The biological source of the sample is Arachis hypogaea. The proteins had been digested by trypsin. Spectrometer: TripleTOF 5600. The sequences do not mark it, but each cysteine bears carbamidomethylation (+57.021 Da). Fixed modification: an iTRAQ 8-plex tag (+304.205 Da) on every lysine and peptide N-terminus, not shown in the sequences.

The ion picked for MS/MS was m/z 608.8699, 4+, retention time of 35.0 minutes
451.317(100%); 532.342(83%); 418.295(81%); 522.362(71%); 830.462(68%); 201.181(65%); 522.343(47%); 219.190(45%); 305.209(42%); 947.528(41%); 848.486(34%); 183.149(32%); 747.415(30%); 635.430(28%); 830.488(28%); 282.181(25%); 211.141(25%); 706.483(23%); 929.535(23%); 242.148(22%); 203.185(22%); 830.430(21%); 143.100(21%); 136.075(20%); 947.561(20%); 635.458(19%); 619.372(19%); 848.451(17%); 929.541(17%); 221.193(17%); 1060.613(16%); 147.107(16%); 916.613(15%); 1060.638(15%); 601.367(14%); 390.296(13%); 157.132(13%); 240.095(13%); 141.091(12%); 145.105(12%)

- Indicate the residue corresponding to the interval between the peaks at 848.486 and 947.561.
  Peak-to-peak difference 99.075; matches valine (V), residue mass 99.068.

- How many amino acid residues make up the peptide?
  Residues: 17.

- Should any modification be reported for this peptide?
  No.

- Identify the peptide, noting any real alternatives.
  LNSQTVILQQSPLALAK
Certainty: 99%
Alternatives: none in contention

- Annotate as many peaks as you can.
  282.181 int. PLA | 390.296 a1+ | 418.295 b1+ | 451.317 y1+ | 522.362 y2+ | 532.342 b2+ | 601.367 b3-H2O+ | 619.372 b3+ | 635.430 y3+ | 706.483 y4+ | 830.462 b5-H2O+ | 848.486 b5+ | 916.613 y6+ | 929.535 b6-H2O+ | 947.561 b6+ | 1060.638 b7+

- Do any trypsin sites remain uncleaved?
  The peptide contains none.

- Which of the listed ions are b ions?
  b1, b2, b3, b5, b6 and b7.

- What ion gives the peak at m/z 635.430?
  The ion y3+ accounts for m/z 635.430: the last 3 residues (LAK), charge 1+.

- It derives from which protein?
  Xaa-Pro aminopeptidase P (Ahy_B05g079414, A0A444Z9S5), residues 322 to 338.